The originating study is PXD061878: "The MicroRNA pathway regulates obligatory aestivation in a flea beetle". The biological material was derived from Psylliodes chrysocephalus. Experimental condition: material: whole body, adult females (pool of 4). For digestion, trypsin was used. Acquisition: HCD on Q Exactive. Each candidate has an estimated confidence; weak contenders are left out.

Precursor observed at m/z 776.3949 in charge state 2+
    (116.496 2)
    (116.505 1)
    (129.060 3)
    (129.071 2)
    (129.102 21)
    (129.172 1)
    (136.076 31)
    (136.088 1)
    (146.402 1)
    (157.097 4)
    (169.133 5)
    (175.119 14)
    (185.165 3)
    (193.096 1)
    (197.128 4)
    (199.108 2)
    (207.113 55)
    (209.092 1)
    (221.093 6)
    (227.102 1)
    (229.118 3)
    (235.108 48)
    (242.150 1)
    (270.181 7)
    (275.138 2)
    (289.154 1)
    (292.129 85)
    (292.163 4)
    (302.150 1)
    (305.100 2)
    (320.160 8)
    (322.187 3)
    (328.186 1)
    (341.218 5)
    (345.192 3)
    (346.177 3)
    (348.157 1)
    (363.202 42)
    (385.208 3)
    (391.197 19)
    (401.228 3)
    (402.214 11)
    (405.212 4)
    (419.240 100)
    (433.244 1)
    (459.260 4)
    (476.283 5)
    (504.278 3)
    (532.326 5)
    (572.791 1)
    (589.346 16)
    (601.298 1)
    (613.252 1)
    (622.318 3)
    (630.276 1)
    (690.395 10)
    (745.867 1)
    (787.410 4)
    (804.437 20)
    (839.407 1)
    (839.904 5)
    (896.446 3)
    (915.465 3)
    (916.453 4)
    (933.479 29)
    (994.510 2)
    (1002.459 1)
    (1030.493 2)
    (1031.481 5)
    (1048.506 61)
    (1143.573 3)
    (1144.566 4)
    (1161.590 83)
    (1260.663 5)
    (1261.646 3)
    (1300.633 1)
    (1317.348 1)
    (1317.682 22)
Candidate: AYGVLDENTGIPFR (confidence 0.99)
Formula: C70H106N18O22 | Calculated mass: 1550.7729 Da | Mass error: +1.5 ppm | Matched intensity: 90% | Cleavages seen: 12 of 13 | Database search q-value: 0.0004 | Taxon: Psylliodes chrysocephalus | Observed mass: 1550.775 Da
Fragment ions:
* 419.240 = y3
* 292.129 = b3
* 1161.590 = y10
* 1048.506 = y9
* 207.113 = a2
* 235.108 = b2
* 363.202 = a4
* 136.076 = imm Y
* 933.479 = y8
* 1317.682 = y12
* 129.102 = internal GV-28
* 804.437 = y7
* 391.197 = b4
* 589.346 = y5
* 175.119 = y1
* 402.214 = y3-17
* 690.395 = y6
* 320.160 = internal YGV
* 270.181 = internal GVL
* 221.093 = internal YG
* 1031.481 = y9-17
* 532.326 = y4
* 1260.663 = y11
* 157.097 = internal GV
* 1144.566 = y10-17
* 916.453 = y8-17
* 787.410 = y7-17
* 322.187 = y2
* 401.228 = y3-18
* 229.118 = internal LD
* 915.465 = y8-18
* 622.318 = y11-17(2+)
* 385.208 = internal GVLD
* 504.278 = b5
* 1143.573 = y10-18
* 1030.493 = y9-18
* 433.244 = internal YGVL
* 572.791 = y10-17(2+)
* 1002.459 = b10-18
* 328.186 = internal VLD
* 193.096 = internal YG-28
* 601.298 = b6-18